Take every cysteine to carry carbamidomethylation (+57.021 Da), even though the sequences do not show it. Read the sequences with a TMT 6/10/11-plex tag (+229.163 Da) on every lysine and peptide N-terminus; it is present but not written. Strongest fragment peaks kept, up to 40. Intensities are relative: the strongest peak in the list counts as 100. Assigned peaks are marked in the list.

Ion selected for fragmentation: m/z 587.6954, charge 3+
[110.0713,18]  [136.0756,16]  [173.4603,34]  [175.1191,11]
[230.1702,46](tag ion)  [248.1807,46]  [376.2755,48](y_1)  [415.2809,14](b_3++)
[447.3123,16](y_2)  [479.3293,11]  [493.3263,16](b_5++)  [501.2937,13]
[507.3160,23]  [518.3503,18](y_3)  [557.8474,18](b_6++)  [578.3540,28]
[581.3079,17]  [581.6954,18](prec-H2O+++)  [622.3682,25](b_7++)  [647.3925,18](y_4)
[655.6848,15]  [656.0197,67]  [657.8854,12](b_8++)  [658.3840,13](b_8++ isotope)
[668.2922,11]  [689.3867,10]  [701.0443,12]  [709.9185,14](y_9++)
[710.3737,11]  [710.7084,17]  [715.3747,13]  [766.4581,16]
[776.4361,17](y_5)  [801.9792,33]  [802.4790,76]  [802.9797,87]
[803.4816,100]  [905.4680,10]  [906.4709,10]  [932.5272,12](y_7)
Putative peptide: IKEGVEEAAK
Confidence: confident
Molecular formula: C70[13C]12H140N15[15N]3O23
Calculated monoisotopic mass: 1760.0652 Da
Bond coverage: 7 of 9
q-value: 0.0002
From protein: Mitochondrial import inner membrane translocase subunit TIM44 (TIMM44, O43615)
Order not shown by the fragments: K2-E3, G4-V5

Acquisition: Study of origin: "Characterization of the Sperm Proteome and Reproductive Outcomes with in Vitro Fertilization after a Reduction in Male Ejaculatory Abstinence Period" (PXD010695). Sample species: Homo sapiens. Conditions of this sample: material: sperm from semen; clinical group: normal. The sample was digested using trypsin. Fragment spectra were generated by HCD and measured on Orbitrap Fusion.